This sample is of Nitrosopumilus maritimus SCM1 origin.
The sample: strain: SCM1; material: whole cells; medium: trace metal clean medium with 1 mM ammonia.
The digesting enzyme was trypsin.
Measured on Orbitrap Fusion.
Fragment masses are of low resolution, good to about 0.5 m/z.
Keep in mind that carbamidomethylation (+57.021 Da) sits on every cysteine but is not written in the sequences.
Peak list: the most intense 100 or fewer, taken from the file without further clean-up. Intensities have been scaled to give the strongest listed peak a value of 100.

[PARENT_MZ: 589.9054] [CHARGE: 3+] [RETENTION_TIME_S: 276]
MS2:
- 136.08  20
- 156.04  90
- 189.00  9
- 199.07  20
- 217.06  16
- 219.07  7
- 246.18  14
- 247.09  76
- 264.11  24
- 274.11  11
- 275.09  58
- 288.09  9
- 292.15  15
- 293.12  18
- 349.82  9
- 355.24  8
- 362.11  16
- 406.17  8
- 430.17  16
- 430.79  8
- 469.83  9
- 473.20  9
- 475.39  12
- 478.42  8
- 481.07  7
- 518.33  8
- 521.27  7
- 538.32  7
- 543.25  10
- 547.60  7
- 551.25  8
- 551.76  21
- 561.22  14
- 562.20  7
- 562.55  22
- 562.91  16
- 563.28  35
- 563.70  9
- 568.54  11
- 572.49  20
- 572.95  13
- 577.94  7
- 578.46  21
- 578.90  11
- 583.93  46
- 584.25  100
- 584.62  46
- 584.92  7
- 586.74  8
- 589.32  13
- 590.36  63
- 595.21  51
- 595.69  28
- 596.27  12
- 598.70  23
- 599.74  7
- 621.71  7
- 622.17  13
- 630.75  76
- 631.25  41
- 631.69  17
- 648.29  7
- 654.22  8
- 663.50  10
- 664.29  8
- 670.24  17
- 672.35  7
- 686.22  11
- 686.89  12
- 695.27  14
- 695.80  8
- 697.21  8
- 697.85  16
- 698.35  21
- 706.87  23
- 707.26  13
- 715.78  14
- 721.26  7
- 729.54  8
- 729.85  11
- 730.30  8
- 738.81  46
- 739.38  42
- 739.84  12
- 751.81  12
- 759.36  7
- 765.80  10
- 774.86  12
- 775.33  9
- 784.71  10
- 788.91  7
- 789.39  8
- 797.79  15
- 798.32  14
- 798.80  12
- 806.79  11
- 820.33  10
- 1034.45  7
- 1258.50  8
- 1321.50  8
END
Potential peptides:
#1 QYSEASM(+15.99)QEHMHHH (near certain, 99%)
Theoretical neutral mass: 1766.6889 Da | Precursor error: +3.1 ppm | Intensity explained: 35% | Protein match: ABC transporter related (Nmar_1654, A9A1N5) | Organism: Nitrosopumilus maritimus | Observed mass: 1766.694 Da | Order not fixed by the main ion series: Q8-E9
Labelled peaks: 156.04 y1 | 293.12 y2 | 430.17 y3 | 561.22 y4 | 698.35 y5 | 349.82 y5^2+ | 478.42 y7^2+ | 551.76 y8^2+ | 595.21 y9^2+ | 630.75 y10^2+ | 695.27 y11^2+ | 820.33 y13^2+ | 292.15 b2 | 670.24 b11^2+ | 806.79 b13^2+ | 538.32 b13^3+ | 621.71 y10-18^2+ | 274.11 b2-18 | 648.29 b6-18 | 264.11 a2 | 275.09 y2-18 or b2-17 | 584.25 prec-18^3+ | 136.08 Imm-Y